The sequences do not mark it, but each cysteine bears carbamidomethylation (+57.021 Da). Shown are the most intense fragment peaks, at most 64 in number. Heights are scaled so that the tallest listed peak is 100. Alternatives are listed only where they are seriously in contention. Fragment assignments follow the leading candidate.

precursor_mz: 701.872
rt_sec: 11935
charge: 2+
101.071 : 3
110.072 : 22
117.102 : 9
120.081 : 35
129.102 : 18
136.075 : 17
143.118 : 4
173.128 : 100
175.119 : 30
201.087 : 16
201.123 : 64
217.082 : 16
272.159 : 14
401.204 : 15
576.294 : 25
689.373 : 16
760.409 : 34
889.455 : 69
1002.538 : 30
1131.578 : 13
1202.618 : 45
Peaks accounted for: Q immonium (101.071), a2 (173.128), y1 (175.119), int. AE (201.087), b2 (201.123), b3 (272.159), b4 (401.204), y5 (576.294), y6 (689.373), y7 (760.409), y8 (889.455), y9 (1002.538), y10 (1131.578), y11 (1202.618)
Likeliest peptide: TVAEIEALMAQAR (0.75) / TVAEIEALMQAAR (0.15)

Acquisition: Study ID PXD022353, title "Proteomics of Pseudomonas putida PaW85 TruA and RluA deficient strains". In terms of species, the sample is from Pseudomonas putida KT2440. Conditions of this sample: strain: PaW85 (KT2440 isogenic); material: whole cells; genotype: rluA deletion; medium: M9 glucose + casamino acids; time: mid-log phase. The proteins underwent trypsin digestion. The mass spectrometer used for acquisition was LTQ Orbitrap XL.